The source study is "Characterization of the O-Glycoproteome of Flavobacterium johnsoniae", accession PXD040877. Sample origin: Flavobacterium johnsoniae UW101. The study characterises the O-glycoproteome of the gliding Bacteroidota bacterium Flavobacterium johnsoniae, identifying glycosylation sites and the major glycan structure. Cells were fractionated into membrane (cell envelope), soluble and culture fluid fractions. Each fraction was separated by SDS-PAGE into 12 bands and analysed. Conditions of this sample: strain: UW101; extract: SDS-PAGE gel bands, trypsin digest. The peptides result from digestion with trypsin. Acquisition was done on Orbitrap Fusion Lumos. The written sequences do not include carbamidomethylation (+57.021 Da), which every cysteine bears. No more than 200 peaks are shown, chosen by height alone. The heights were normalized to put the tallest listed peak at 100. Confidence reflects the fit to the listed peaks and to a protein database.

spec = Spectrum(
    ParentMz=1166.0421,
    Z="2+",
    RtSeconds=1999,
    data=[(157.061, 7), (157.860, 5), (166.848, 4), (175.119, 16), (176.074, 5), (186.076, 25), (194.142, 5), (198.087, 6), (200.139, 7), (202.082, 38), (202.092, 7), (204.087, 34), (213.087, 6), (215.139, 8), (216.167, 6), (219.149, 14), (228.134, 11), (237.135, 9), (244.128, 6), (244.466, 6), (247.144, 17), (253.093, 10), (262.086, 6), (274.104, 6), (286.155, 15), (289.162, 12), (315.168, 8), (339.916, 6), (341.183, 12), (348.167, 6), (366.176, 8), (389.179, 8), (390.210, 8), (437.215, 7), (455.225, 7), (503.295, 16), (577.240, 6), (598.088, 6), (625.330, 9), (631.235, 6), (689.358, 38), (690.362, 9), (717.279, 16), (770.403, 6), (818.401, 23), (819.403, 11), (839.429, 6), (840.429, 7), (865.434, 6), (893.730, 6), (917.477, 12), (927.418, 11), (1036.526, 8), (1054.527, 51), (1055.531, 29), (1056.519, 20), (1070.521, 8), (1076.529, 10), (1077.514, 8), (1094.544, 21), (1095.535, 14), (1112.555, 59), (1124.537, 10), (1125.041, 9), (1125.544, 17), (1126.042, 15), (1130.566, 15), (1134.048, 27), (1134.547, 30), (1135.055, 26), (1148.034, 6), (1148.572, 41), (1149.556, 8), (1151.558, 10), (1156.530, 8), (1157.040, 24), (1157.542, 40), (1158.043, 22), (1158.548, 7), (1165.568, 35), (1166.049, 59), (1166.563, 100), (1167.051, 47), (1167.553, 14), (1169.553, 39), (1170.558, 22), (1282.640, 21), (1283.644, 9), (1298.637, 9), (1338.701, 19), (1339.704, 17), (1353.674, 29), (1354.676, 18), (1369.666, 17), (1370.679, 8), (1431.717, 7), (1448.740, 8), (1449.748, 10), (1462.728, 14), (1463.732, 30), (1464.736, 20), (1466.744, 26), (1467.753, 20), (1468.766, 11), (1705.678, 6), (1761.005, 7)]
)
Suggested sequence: unassigned